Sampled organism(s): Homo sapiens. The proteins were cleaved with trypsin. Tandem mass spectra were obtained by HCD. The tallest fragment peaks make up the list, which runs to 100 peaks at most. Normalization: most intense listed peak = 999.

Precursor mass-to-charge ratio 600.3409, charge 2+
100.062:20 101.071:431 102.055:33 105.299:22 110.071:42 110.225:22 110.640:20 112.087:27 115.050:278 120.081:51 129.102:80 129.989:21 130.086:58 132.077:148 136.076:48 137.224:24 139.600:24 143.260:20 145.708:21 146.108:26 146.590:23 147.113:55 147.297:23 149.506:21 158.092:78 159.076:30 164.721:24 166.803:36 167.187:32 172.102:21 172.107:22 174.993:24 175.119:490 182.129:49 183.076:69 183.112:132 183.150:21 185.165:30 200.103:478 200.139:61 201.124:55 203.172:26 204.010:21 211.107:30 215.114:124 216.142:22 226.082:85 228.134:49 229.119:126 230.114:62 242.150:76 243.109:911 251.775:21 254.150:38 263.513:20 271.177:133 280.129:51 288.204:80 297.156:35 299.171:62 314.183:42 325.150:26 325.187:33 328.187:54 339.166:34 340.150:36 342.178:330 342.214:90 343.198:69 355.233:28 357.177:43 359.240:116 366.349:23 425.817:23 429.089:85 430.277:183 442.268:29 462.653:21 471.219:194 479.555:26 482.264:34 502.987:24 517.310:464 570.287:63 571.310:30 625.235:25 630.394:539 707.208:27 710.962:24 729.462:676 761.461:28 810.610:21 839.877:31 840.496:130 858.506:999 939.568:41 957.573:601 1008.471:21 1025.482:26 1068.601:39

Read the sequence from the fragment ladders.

With a charge of 2+, the precursor at m/z 600.3409 amounts to 1198.667 Da as a neutral molecule.

We read the y series from the C-terminus, starting from water plus a proton (19.018):
y1 175.119: +156.101 = R
y2 288.204: +113.085 = L/I
y3 359.240: +71.036 = A
y4 430.277: +71.037 = A
y5 517.310: +87.033 = S
y6 630.394: +113.084 = L/I
y7 729.462: +99.068 = V
y8 858.506: +129.044 = E
y9 957.573: +99.067 = V
What remains between the final y ion and the whole peptide (MH+)? 242.10 = a gap that could be N + Q

Take a proton (1.007) as the start and read the b series from the N-terminus:
b 115.050: +114.043 = perhaps N, or G + G
b 243.109: +128.059 = Q
b 342.178: +99.069 = V
b 471.219: +129.041 = E
b 570.287: +99.068 = V

Result: {114.043}QVEVLSAALR, incomplete where a mass is shown. Any L could be I.

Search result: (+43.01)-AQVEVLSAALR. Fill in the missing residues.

114.043 Da is (+43.01)-A, whose residues add up to 114.043.
Total: 1198.667 Da calculated, 1198.667 Da from the precursor.

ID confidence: high
Identified fragments:
858.506 → y8
243.109 → b2
729.462 → y7
957.573 → y9
630.394 → y6
175.119 → y1
517.310 → y5
101.071 → immonium Q
342.178 → b3
115.050 → b1
471.219 → b4
430.277 → y4
271.177 → y2-NH3
183.112 → LS-H2O internal
840.496 → y8-H2O
229.119 → VE internal
215.114 → a2
359.240 → y3
342.214 → y3-NH3
226.082 → b2-NH3
288.204 → y2
158.092 → y1-NH3
343.198 → LSAA internal
570.287 → b5
230.114 → SAA internal
200.139 → QV-CO internal
201.124 → LS internal
328.187 → VEV internal
228.134 → QV internal
357.177 → QVE internal
314.183 → a3
939.568 → y9-H2O
1068.601 → y10-NH3
339.166 → QVE-H2O internal
102.055 → immonium E
159.076 → SA internal
211.107 → VE-H2O internal
112.087 → immonium R-NH3
325.150 → b3-NH3